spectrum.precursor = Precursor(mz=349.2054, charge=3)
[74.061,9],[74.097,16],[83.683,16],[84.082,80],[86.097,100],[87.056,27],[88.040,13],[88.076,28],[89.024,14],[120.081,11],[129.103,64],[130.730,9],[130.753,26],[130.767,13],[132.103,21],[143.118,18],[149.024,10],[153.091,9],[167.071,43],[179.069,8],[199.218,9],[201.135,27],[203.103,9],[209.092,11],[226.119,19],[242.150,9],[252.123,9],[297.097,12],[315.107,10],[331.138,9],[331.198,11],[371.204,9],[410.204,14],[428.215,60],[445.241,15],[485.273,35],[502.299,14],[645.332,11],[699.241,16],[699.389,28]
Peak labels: {"132.103": "y1 +L", "502.299": "y4 +NKQ", "331.198": "b3 +KTT", "445.241": "b4 +N", "242.150": "y2-H2O", "485.273": "y4-NH3", "428.215": "b4-NH3", "371.204": "internal-NKQ", "74.061": "imm(T)", "84.082": "imm(K-NH3)", "86.097": "imm(L/I)", "87.056": "imm(N)"}
Ranked matches:
1. KTTNVNKQL	secure, 99%
PTMs: none
Monoisotopic mass: 1044.5928 Da
Cleavages seen: 4 of 8
Protein: G2/mitotic-specific cyclin-B2 (CCNB2, O95067)
Organism: Homo sapiens
Neutral mass: 1044.594 Da

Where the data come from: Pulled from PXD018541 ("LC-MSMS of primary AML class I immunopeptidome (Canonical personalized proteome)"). The sample was sourced from Homo sapiens. Peptides analyzed as is, no protease digest. Instrument used: Q Exactive HF.